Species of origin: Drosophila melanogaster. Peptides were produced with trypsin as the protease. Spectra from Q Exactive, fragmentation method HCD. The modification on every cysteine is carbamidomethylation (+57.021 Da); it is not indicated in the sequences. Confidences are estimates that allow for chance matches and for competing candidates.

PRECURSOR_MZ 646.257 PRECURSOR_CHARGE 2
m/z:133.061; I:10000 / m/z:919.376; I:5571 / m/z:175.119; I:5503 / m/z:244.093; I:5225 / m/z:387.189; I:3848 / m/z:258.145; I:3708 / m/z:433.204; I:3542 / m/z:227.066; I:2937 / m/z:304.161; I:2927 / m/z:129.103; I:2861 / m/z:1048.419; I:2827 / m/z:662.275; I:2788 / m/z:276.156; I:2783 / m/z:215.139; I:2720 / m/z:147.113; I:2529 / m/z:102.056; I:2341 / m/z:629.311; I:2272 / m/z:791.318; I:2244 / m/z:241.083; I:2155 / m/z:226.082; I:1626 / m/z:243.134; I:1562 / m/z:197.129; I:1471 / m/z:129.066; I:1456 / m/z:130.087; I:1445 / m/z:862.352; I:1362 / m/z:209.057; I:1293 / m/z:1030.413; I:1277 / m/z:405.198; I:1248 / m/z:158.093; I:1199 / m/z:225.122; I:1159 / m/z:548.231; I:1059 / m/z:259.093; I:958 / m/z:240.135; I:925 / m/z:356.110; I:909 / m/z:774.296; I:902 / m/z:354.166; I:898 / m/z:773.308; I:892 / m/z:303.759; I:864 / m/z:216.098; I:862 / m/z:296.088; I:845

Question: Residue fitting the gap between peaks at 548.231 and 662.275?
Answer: The spacing of 114.044 matches asparagine (N), whose residue mass is 114.043.

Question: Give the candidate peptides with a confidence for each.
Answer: DQEGAENDEER (99%)

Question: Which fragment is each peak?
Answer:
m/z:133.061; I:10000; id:? / m/z:919.376; I:5571; id:y8 / m/z:175.119; I:5503; id:y1 / m/z:244.093; I:5225; id:b2 / m/z:387.189; I:3848; id:? / m/z:258.145; I:3708; id:? / m/z:433.204; I:3542; id:y3 / m/z:227.066; I:2937; id:b2-NH3 / m/z:304.161; I:2927; id:y2 / m/z:129.103; I:2861; id:? / m/z:1048.419; I:2827; id:y9 / m/z:662.275; I:2788; id:y5 / m/z:276.156; I:2783; id:? / m/z:215.139; I:2720; id:? / m/z:147.113; I:2529; id:? / m/z:102.056; I:2341; id:imm. E / m/z:629.311; I:2272; id:? / m/z:791.318; I:2244; id:y6 / m/z:241.083; I:2155; id:int(EE-H2O) / m/z:226.082; I:1626; id:b2-H2O / m/z:243.134; I:1562; id:? / m/z:197.129; I:1471; id:? / m/z:129.066; I:1456; id:int(GA) / m/z:130.087; I:1445; id:? / m/z:862.352; I:1362; id:y7 / m/z:209.057; I:1293; id:? / m/z:1030.413; I:1277; id:y9-H2O / m/z:405.198; I:1248; id:? / m/z:158.093; I:1199; id:y1-NH3 / m/z:225.122; I:1159; id:? / m/z:548.231; I:1059; id:y4 / m/z:259.093; I:958; id:int(EE) / m/z:240.135; I:925; id:? / m/z:356.110; I:909; id:b3-NH3 / m/z:774.296; I:902; id:y6-NH3 / m/z:354.166; I:898; id:? / m/z:773.308; I:892; id:y6-H2O / m/z:303.759; I:864; id:? / m/z:216.098; I:862; id:a2 / m/z:296.088; I:845; id:?

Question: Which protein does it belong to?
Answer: 26S proteasome non-ATPase regulatory subunit 11 (Rpn6, Q7KLV9), residues 32 to 42.

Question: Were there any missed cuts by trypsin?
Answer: It has none.

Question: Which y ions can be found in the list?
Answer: y1, y2, y3, y4, y5, y6, y7, y8 and y9.

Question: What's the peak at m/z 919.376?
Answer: m/z 919.376 is y8: the last 8 residues (GAENDEER), charge 1+.